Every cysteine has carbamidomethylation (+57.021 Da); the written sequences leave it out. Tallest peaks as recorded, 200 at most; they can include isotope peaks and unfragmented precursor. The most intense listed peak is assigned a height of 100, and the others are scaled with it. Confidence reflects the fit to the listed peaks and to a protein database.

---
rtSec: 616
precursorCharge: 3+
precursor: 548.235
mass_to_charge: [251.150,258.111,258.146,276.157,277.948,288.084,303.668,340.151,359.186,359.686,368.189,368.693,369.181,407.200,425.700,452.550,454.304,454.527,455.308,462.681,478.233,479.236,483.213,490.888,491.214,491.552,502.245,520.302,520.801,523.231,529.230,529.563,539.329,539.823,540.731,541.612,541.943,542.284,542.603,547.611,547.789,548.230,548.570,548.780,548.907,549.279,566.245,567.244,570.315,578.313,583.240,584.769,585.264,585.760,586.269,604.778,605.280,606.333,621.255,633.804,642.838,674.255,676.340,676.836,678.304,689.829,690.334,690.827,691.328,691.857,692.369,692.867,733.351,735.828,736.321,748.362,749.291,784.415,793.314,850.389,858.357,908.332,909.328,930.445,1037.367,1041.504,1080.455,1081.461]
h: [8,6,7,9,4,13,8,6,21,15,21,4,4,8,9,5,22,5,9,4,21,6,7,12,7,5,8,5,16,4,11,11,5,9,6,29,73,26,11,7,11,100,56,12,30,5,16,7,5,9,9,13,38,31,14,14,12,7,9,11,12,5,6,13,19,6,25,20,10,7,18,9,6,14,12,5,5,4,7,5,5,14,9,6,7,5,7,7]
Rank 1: GDDFKDDDEKAMEK (secure)
PTMs: none | Elemental formula: C67H103N17O29S | Calculated mass: 1641.6828 Da | Explained intensity: 27% | Bonds covered: 12 of 13 | Protein's organism: Myxococcus xanthus | Precursor neutral mass: 1641.683 Da
Peak annotations: 276.157 (y2); 407.200 (y3); 478.233 (y4); 606.333 (y5); 303.668 (y5^2); 368.189 (y6^2); 850.389 (y7); 425.700 (y7^2); 483.213 (y8^2); 1080.455 (y9); 540.731 (y9^2); 604.778 (y10^2); 678.304 (y11^2); 735.828 (y12^2); 490.888 (y12^3); 529.230 (y13^3); 288.084 (b3); 793.314 (b7); 908.332 (b8); 1037.367 (b9); 583.240 (b10^2); 258.146 (y2-H2O); 359.186 (y6-H2O^2); 359.686 (y6-H2O^2+i); 368.693 (y6^2+i); 479.236 (y4+i); 529.563 (y13^3+i); 605.280 (y10^2+i); 1081.461 (y9+i)

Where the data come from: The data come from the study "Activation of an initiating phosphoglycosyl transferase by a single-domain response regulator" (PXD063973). Source organism: Myxococcus xanthus DK 1622. Sample details: strain: DK1622 background; material: cells. Protease: trypsin. Note that the data were acquired on Orbitrap Exploris 480 with HCD fragmentation.